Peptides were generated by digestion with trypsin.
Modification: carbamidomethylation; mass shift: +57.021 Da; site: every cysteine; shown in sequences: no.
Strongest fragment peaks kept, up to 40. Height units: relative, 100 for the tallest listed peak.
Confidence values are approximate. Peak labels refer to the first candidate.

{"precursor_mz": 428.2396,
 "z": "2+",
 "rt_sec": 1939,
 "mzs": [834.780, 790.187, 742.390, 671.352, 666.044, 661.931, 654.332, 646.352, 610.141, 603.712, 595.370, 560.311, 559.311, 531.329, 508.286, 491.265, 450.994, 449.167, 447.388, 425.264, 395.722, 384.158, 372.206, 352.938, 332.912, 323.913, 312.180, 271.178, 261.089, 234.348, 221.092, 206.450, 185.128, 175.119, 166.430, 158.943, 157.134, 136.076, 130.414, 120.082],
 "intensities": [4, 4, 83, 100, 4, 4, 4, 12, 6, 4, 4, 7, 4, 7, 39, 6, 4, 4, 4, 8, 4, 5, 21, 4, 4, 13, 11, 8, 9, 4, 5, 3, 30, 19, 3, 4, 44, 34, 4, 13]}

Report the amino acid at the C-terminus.
R, arginine.

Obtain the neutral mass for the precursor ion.
In daltons, 854.465, from (m/z − 1.00728) × 2.

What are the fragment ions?
y1 +R at 175.119, y4 +GYI at 508.286, y5 +Y at 671.352, y6 +A at 742.390, b2 +IA at 185.128, y2-NH3 at 271.178, y4-NH3 at 491.265, y5-NH3 at 654.332, a2 at 157.134, internal-YG at 221.092, internal-YGY at 384.158, imm Y at 136.076

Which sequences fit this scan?
IAYGYIR
How sure: 0.98
Competing matches: nothing close

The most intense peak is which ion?
m/z 671.352 is y5: the last 5 residues (YGYIR), charge 1+.

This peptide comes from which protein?
Sarcosine dehydrogenase, mitochondrial (Sardh, Q99LB7), residues 866 to 872.